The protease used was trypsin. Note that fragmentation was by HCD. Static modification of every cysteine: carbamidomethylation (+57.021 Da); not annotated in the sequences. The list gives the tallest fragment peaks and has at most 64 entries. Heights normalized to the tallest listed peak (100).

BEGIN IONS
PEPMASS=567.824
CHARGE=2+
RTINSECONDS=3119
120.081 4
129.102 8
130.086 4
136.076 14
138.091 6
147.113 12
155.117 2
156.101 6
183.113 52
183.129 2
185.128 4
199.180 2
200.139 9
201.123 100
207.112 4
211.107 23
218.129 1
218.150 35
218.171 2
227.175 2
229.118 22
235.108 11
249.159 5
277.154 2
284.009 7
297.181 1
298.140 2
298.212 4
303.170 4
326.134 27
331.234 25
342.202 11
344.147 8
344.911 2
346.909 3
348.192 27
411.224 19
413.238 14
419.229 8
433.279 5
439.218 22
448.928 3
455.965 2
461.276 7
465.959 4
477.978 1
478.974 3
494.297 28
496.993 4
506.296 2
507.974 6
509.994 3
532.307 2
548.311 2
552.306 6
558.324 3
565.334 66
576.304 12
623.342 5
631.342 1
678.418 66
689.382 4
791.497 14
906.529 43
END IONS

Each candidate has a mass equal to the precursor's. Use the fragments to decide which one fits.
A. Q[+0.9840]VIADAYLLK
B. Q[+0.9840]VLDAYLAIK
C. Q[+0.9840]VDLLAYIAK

C, peptide Q[+0.9840]VDLLAYIAK.

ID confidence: 99%
Identified fragments: y1-H2O = 129.102 | y1-NH3 = 130.086 | imm. Y = 136.076 | y1 = 147.113 | LA internal = 185.128 | LL-CO internal = 199.180 | y2-H2O = 200.139 | a2 = 201.123 | AY-CO internal = 207.112 | b2-H2O = 211.107 | y2 = 218.150 | LL internal = 227.175 | b2 = 229.118 | AY internal = 235.108 | YI-CO internal = 249.159 | YI internal = 277.154 | LLA internal = 298.212 | b3-H2O = 326.134 | y3 = 331.234 | DLL internal = 342.202 | b3 = 344.147 | LAY internal = 348.192 | DLLA internal = 413.238 | AYIA internal = 419.229 | b4-H2O = 439.218 | LLAY internal = 461.276 | y4 = 494.297 | y5-NH3 = 548.311 | b5-H2O = 552.306 | y5 = 565.334 | b6-H2O = 623.342 | y6 = 678.418 | y7 = 791.497 | y8 = 906.529